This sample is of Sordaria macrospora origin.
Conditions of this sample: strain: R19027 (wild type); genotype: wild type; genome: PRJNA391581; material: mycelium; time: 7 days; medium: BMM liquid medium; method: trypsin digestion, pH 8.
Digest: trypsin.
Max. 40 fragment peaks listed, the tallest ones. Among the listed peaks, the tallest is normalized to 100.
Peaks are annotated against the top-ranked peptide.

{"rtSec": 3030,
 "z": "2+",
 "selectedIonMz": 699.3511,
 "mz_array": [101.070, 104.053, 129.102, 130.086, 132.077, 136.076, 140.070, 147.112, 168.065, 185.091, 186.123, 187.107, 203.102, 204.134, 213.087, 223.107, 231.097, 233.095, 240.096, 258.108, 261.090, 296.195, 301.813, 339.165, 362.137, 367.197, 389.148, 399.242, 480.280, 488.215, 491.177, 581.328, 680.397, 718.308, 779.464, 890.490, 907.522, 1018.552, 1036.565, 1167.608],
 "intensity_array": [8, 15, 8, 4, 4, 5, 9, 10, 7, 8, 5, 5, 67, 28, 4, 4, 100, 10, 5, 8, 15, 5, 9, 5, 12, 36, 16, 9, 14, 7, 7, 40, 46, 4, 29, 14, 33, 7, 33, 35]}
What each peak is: {"y1 +K": 147.11, "y2 +G": 204.13, "y3 +Y": 367.20, "y4 +L": 480.28, "y5 +T": 581.33, "y6 +V": 680.40, "y7 +V": 779.46, "y8 +Q": 907.52, "y9 +E": 1036.57, "y10 +M": 1167.61, "b2 +TE": 231.10, "b3 +M": 362.14, "b4 +E": 491.18, "b6 +QV": 718.31, "y1-H2O": 129.10, "y1-NH3": 130.09, "y2-H2O": 186.12, "y2-NH3": 187.11, "y8-NH3": 890.49, "y9-H2O": 1018.55, "b2-H2O": 213.09, "a2": 203.10, "int EM-CO": 233.10, "int EQ-H2O": 240.10, "int EQ": 258.11, "int EM": 261.09, "int MEQ": 389.15, "int MEQV": 488.22, "Imm-Q": 101.07, "Imm-M": 104.05, "Imm-Y": 136.08}
Match: TEMEQVVTLYGK (prob. 99%)
PTMs: none
Molecular formula: C61H100N14O21S
Calculated mass: 1396.6908 Da
Error: -2.3 ppm
Intensity explained: 91%
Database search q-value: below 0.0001
Organism: Sordaria macrospora
Precursor neutral mass: 1396.688 Da
Order not shown by the fragments: T1-E2